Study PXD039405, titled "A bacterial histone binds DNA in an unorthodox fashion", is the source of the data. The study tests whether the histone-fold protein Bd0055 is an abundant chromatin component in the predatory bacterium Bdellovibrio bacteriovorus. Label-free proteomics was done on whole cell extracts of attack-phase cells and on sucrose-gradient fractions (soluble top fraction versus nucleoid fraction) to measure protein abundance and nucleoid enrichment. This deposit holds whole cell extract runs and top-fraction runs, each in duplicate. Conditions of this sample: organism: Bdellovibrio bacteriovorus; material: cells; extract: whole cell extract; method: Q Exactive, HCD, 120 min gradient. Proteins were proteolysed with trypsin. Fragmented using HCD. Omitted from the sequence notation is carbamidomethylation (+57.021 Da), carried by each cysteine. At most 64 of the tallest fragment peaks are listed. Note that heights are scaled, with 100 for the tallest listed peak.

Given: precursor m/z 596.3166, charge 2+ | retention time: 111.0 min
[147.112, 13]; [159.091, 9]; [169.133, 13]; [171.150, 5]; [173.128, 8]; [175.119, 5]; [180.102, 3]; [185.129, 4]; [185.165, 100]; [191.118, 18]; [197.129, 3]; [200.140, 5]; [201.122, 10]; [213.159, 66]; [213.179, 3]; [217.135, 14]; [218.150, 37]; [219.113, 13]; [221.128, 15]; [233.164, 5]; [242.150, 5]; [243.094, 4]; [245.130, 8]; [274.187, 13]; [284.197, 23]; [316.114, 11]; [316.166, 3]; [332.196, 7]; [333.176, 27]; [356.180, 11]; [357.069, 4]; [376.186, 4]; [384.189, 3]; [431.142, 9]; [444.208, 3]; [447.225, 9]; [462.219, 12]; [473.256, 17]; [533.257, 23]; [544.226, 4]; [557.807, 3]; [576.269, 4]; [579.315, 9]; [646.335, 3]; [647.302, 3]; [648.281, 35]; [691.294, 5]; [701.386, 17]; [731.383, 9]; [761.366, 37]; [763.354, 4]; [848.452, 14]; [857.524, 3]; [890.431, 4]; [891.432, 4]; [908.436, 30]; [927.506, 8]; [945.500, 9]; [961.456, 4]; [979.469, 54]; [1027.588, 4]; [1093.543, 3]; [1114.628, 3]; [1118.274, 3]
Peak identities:
* 147.112 = y(1)+
* 218.150 = y(2)+
* 333.176 = y(3)+
* 462.219 = y(4)+
* 533.257 = y(5)+
* 648.281 = y(6)+
* 761.366 = y(7)+
* 908.436 = y(8)+
* 979.469 = y(9)+
* 213.159 = b(2)+
* 284.197 = b(3)+
* 200.140 = y(2)-H2O+
* 201.122 = y(2)-NH3+
* 444.208 = y(4)-H2O+
* 890.431 = y(8)-H2O+
* 961.456 = y(9)-H2O+
* 185.165 = a(2)+
* 185.129 = int LA
* 191.118 = int AF-CO
* 219.113 = int AF
* 316.114 = int DAE
* 332.196 = int LAF
* 376.186 = int FLD
* 431.142 = int DAED
* 447.225 = int AFLD
* 891.432 = y(8)-H2O+ iso1
Sequence: VLAFLDAEDAK, probability 99%
Mods: none
Precursor mass error: +0.3 ppm
Matched intensity: 68%
Bond coverage: 9 of 10
Neutral mass: 1190.619 Da